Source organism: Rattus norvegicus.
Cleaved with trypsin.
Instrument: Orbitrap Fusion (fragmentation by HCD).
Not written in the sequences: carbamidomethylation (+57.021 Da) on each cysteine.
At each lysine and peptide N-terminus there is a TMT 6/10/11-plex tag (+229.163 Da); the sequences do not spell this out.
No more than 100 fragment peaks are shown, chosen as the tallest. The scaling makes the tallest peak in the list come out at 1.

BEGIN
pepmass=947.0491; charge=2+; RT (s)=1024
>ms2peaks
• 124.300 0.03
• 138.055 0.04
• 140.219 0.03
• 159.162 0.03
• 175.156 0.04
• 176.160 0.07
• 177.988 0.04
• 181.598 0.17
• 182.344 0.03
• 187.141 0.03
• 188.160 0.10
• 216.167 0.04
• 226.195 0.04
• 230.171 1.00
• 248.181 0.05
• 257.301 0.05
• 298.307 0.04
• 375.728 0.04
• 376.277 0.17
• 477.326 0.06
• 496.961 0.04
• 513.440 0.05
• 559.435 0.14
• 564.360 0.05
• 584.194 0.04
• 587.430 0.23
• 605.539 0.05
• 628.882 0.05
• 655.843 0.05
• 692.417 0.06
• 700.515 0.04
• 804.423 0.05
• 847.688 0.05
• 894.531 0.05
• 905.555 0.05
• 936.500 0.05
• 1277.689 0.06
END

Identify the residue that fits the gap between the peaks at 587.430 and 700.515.
The difference is 113.085, which corresponds to leucine or isoleucine (L/I), residue mass 113.084.

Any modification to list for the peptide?
No, there is none to report.

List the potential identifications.
KLEENEGASTK, high

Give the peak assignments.
y_1	376.277
y_2	477.326
y_3	564.360
y_5	692.417
b_1	587.430
b_2	700.515
a_1	559.435
tag ion	230.171